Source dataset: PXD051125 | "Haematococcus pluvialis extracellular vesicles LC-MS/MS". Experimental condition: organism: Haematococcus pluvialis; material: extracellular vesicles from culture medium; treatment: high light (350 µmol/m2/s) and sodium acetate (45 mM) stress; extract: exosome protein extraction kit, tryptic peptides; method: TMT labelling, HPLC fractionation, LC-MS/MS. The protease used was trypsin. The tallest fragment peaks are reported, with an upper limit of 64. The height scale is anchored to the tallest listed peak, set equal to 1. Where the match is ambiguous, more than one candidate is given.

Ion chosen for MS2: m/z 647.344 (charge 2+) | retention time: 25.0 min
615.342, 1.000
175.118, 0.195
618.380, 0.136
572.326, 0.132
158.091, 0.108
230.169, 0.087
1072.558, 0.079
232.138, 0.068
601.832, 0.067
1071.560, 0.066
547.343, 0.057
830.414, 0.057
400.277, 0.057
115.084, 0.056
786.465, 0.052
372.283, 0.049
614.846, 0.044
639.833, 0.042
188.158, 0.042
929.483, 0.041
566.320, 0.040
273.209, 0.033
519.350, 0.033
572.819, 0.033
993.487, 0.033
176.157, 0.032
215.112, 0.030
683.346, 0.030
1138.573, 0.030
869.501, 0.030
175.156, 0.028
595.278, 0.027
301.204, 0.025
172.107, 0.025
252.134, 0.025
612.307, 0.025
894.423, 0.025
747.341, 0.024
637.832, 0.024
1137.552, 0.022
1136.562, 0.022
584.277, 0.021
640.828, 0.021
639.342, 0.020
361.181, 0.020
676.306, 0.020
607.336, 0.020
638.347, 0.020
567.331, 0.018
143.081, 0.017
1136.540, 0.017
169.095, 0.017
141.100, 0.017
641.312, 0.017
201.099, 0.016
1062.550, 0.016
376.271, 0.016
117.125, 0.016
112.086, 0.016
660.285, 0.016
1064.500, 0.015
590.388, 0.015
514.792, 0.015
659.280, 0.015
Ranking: {"(tmt)-AVFAPAM(ox)EGR": 0.99}
Theoretical neutral mass: 1292.6750 Da | Explained intensity: 68% | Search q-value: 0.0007 | Precursor neutral mass: 1292.673 Da | Residues whose order the peaks leave open: P5-A6
Interpreted peaks: 615.34 p-CH4SO^2 | 175.12 y1 | 618.38 b4 | 158.09 y1-NH3 | 230.17 tag ion | 232.14 y2 | 547.34 b3 | 830.41 y8-CH4SO | 400.28 b2 | 786.47 b6 | 372.28 a2 | 929.48 y9-CH4SO | 273.21 a1 | 519.35 a3 | 993.49 y9 | 215.11 y2-NH3 | 683.35 y7-CH4SO | 869.50 b7-CH4SO | 301.20 b1 | 612.31 y6-CH4SO | 894.42 y8 | 747.34 y7 | 361.18 y3 | 676.31 y6 | 638.35 p-H2O^2 | 1062.55 b8 | 112.09 imm(R-NH3) | 590.39 a4 | 659.28 y6-NH3